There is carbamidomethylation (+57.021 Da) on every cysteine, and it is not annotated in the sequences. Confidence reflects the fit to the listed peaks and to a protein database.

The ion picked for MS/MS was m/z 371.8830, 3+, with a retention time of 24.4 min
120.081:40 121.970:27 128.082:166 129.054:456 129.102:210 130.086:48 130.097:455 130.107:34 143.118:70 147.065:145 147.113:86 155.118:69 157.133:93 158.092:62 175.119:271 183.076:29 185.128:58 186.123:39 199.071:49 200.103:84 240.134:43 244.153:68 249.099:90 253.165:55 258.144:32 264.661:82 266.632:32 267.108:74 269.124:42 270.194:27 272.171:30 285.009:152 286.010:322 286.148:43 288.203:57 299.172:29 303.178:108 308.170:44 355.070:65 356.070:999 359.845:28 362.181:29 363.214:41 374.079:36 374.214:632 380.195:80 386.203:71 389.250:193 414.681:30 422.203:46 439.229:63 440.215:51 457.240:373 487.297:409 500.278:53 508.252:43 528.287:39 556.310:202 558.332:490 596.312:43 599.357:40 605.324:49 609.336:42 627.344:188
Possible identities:
  KEQAVALAQR (99%)
Mods: none | Precursor mass error: -2.7 ppm | Bonds covered: 8 of 9 | Source protein: Succinate--CoA ligase [ADP-forming] subunit beta, mitochondrial (Sucla2, A0A3L7GQL3) | Order not fixed by the main ion series: K1-E2
What each peak is:
y1-NH3 158.092
y1 175.119
b2-H2O 240.134
y4++ 244.153
b2 258.144
y2-NH3 286.148
int QAV 299.172
y2 303.178
y3 374.214
b3 386.203
b4-H2O 439.229
b4-NH3 440.215
b4 457.240
y4 487.297
b5 556.310
y5 558.332
b6-H2O 609.336
b6 627.344

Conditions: The sample was prepared from Cricetulus griseus. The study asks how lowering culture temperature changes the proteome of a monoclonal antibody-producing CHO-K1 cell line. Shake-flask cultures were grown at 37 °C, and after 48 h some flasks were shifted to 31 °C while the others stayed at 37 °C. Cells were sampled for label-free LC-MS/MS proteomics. The sample: strain: CHO-K1 (monoclonal antibody producing); material: cells; medium: SFM-II; treatment: temperature shift to 31 °C. The sample was digested using trypsin. Mass spectrometer: Orbitrap Eclipse. Fragmentation method: HCD.